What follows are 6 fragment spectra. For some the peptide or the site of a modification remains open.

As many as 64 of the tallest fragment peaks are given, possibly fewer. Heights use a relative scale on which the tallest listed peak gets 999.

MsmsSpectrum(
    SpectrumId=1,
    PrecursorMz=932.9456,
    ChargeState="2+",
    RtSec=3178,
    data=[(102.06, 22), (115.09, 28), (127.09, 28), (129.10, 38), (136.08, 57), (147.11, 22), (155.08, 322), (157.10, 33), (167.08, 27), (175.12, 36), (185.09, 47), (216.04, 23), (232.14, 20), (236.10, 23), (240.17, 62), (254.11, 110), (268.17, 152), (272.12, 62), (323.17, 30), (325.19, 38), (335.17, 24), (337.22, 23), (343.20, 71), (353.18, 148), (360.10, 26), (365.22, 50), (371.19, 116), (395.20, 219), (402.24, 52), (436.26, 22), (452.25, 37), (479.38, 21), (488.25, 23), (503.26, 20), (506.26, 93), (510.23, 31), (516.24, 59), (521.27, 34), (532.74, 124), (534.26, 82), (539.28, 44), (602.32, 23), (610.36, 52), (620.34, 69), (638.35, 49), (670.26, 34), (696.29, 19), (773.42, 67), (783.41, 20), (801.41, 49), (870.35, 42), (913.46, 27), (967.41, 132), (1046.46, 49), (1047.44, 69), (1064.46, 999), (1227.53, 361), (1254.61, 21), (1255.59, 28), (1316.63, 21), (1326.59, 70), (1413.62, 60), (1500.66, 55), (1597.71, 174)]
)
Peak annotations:
175.12  y1
232.14  y2
395.20  y3
510.23  y4
696.29  y6
870.35  y8
967.41  y9
1064.46  y10
532.74  y10++
1227.53  y11
1326.59  y12
1413.62  y13
1500.66  y14
1597.71  y15
155.08  b2
268.17  b3
365.22  b4
452.25  b5
539.28  b6
638.35  b7
801.41  b8
1046.46  y10-H2O
1047.44  y10-NH3
521.27  b6-H2O
620.34  b7-H2O
127.09  a2
240.17  a3
337.22  a4
610.36  a7
773.42  a8
157.10  internal PS-CO
167.08  internal PS-H2O
185.09  internal PS
254.11  internal PSS-H2O
272.12  internal PSS
371.19  internal PSSV
534.26  internal PSSVY
102.06  imm(E)
136.08  imm(Y)
Candidate sequences:
* PGLPSSVYPPSSGEDYGR (99%)
Modified residues: none
Cleavages seen: 14 of 17
Observed mass: 1863.877 Da
Termini: one end was not made by the enzyme

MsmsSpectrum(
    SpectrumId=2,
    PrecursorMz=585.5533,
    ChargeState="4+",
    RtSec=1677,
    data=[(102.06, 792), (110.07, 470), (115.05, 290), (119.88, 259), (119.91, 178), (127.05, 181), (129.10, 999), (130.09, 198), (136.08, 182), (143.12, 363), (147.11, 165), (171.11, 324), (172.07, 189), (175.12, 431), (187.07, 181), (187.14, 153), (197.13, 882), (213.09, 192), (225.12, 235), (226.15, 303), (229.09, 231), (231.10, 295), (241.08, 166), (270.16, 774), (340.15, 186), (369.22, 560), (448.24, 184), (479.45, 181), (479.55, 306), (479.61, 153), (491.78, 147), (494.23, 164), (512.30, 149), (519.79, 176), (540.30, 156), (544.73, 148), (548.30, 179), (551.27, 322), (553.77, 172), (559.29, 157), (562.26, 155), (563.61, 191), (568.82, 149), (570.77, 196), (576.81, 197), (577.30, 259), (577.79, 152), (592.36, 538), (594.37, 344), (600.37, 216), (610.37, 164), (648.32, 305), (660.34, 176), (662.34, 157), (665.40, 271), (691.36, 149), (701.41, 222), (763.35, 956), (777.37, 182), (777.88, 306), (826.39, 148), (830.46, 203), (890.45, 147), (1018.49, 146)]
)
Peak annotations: no ion series assigned
Candidate sequences: none found
Observed mass: 2338.184 Da

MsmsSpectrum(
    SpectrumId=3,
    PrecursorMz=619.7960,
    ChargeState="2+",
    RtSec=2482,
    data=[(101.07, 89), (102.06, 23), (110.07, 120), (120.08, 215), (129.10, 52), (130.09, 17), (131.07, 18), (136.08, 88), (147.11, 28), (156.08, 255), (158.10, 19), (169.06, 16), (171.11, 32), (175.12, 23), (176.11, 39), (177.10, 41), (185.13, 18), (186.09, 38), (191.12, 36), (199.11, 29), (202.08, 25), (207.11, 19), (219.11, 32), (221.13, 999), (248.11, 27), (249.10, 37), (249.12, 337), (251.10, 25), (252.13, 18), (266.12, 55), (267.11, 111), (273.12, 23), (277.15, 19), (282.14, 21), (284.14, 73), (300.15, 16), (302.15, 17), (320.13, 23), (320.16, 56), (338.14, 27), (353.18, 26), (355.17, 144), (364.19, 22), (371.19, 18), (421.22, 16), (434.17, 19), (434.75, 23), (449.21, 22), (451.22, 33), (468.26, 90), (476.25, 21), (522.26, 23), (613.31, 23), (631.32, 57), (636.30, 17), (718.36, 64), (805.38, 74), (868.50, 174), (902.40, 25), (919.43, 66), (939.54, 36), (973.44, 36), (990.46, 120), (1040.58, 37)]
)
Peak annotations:
156.08  y1
284.14  y2
355.17  y3
468.26  y4
631.32  y5
718.36  y6
805.38  y7
919.43  y8
990.46  y9
249.12  b2
320.16  b3
266.12  y2-H2O
267.11  y2-NH3
902.40  y8-NH3
973.44  y9-NH3
302.15  b3-H2O
221.13  a2
185.13  internal LA
186.09  internal AN
191.12  internal FA-CO
202.08  internal NS
219.11  internal FA
251.10  internal SY
273.12  internal ANS
277.15  internal YL
364.19  internal SYL
451.22  internal SSYL
476.25  internal YLAQ
101.07  imm(Q)
110.07  imm(H)
120.08  imm(F)
136.08  imm(Y)
Candidate sequences:
* TFANSSYLAQH (99%)
Modified residues: none
Cleavages seen: 9 of 10
Observed mass: 1237.577 Da
Termini: one end was not made by the enzyme

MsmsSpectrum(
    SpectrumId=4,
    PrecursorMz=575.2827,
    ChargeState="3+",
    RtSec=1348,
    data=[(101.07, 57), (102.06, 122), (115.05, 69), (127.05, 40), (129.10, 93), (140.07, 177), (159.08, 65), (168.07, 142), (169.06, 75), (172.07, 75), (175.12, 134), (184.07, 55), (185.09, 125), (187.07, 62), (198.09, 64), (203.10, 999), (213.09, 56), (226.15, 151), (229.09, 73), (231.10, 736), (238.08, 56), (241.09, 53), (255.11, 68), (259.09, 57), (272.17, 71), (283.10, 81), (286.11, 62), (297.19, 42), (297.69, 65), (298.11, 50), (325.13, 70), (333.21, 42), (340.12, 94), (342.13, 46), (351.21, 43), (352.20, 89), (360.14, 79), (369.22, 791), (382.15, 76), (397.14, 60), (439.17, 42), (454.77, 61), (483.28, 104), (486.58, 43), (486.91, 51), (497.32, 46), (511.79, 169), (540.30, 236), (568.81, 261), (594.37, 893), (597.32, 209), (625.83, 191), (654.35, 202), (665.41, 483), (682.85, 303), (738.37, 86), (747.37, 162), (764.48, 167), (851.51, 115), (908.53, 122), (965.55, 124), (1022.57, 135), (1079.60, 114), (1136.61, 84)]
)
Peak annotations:
175.12  y1
272.17  y2
369.22  y3
497.32  y4
594.37  y5
297.69  y5++
665.41  y6
333.21  y6++
764.48  y7
851.51  y8
908.53  y9
454.77  y9++
965.55  y10
483.28  y10++
1022.57  y11
511.79  y11++
1079.60  y12
540.30  y12++
1136.61  y13
568.81  y13++
597.32  y14++
625.83  y15++
654.35  y16++
682.85  y17++
747.37  y18++
231.10  b2
360.14  b3
351.21  y3-H2O
352.20  y3-NH3
738.37  y18-H2O++
213.09  b2-H2O
342.13  b3-H2O
203.10  a2
115.05  internal GG
159.08  internal EG-CO
169.06  internal EG-H2O
172.07  internal GGG
187.07  internal EG
226.15  internal PK
229.09  internal GGGG
259.09  internal EE
297.19  internal APK
102.06  imm(E)
Candidate sequences:
* TEEGGGGGGGGGSVAPKPPR (99%)
Modified residues: none
Cleavages seen: 18 of 19
Observed mass: 1722.826 Da
Termini: one end was not made by the enzyme

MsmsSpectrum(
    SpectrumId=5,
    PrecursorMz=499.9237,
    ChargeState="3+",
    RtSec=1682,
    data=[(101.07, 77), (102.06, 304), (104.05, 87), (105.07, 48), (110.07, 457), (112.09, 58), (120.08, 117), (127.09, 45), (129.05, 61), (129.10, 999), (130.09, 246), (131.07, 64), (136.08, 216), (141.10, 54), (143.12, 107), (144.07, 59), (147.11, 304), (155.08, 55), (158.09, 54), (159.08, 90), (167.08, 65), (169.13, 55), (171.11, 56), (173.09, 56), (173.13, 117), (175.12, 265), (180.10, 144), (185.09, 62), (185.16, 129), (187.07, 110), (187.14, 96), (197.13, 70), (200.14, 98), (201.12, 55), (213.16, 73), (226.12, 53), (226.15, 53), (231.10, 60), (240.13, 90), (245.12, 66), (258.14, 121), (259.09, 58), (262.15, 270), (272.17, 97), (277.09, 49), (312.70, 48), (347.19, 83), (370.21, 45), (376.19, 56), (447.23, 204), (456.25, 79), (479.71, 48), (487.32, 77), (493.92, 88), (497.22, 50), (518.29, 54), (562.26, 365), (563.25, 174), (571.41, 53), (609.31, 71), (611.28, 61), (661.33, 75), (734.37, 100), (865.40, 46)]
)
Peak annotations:
147.11  y1
487.32  y4
312.70  y5++
370.21  y6++
187.07  b2
258.14  b5++
129.10  y1-H2O
130.09  y1-NH3
497.22  b9-H2O++
102.06  a1
159.08  a2
493.92  prec-H2O+++
110.07  imm(H)
Candidate sequences:
* EGVKTEN(+0.98)DHINLK (90%)
Modified residues: deamidation on N7
Cleavages seen: 6 of 12
Observed mass: 1496.749 Da

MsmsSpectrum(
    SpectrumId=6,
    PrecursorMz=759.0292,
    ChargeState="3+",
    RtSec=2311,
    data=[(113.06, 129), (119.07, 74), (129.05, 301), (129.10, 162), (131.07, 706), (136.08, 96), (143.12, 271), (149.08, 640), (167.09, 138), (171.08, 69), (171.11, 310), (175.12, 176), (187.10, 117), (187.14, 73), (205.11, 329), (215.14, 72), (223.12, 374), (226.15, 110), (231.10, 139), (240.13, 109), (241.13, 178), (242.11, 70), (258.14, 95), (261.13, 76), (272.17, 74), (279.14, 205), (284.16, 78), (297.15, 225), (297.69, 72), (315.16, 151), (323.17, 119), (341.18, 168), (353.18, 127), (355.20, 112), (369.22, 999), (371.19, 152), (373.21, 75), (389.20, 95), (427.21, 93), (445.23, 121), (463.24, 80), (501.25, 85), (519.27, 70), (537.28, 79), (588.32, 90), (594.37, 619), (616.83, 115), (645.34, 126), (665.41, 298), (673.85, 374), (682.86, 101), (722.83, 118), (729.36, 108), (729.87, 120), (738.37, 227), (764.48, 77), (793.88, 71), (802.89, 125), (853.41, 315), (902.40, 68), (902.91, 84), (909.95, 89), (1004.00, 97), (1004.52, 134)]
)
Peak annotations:
175.12  y1
272.17  y2
369.22  y3
594.37  y5
297.69  y5++
665.41  y6
764.48  y7
722.83  y17++
902.40  y20++
171.11  b2
258.14  b3
588.32  y14-H3PO4++
616.83  y15-H3PO4++
645.34  y16-H3PO4++
673.85  y17-H3PO4++
738.37  y18-H3PO4++
802.89  y19-H3PO4++
853.41  y20-H3PO4++
909.95  y21-H3PO4++
1004.00  y23-H3PO4++
240.13  b3-H2O
341.18  b4-H2O
143.12  a2
187.14  internal TL-CO
215.14  internal TL
226.15  internal PK
231.10  internal TE
373.21  internal ASTL
445.23  internal TLTE
902.91  y20++ M+1
Candidate sequences:
* VASTLTEEGGGGGGGGGS(+79.97)VAPKPPR (90%)
Modified residues: phosphorylation on S18
Cleavages seen: 10 of 24
Observed mass: 2274.066 Da

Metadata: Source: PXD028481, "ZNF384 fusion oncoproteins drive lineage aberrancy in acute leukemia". The sample comes from Homo sapiens. RIME: chromatin immunoprecipitation on beads, overnight on-bead trypsin digestion plus a second 4 h digest, C18 cleanup; Dionex Ultimate 3000 UHPLC with Q Exactive, top-10 DDA HCD. The digestion used trypsin. Instrument used: Q Exactive. Fragmentation used: HCD.